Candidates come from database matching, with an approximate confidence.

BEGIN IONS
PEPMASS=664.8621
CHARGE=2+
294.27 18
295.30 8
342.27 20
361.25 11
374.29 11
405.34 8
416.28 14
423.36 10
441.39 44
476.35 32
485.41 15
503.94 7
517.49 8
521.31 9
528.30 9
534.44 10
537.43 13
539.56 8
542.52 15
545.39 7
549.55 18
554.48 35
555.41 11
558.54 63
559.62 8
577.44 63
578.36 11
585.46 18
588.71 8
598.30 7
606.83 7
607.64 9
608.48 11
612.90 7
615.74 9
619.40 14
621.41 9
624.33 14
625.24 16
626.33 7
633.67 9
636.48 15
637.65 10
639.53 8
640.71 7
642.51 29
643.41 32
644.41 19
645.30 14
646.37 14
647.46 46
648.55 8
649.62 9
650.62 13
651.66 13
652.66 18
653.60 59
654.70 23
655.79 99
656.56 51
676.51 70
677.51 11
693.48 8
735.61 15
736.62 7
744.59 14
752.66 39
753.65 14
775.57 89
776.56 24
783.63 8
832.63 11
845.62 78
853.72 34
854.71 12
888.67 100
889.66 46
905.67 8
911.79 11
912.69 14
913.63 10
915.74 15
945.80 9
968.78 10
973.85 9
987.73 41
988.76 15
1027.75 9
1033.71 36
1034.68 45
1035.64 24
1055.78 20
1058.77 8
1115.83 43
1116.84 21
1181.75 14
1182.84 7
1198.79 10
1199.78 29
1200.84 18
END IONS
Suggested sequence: NVQVIVVTDGER [almost certain]
Modifications: none
Calculated mass: 1327.7096 Da
Backbone bonds with an ion: 8 of 11
Order not fixed by the main ion series: N1-V2, G10-R12
Fragment assignments: b3 342.27, y3 361.25, b4-18 423.36, b4 441.39, y4 476.35, b5-17 537.43, b5 554.48, b5 M+1 555.41, y10(2+) 558.54, y5 577.44, y5 M+1 578.36, b6 653.60, b6 M+1 654.70, p-18(2+) 655.79, y6 676.51, y6 M+1 677.51, b7-17 735.61, b7-17 M+1 736.62, b7 752.66, b7 M+1 753.65, y7 775.57, y7 M+1 776.56, b8 853.72, b8 M+1 854.71, y8 888.67, y8 M+1 889.66, b9 968.78, y9 987.73, y9 M+1 988.76, y10 1115.83, y10 M+1 1116.84

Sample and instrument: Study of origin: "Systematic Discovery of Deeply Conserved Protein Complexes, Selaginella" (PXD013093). organism=Selaginella moellendorffii. Conditions of this sample: run type: fraction series; material: green tissue; extract: native protein extract, size exclusion chromatography; fraction: SEC fraction 20. Digested with trypsin. Source instrument: Orbitrap Fusion Lumos. Fragment m/z values are accurate only to about 0.5.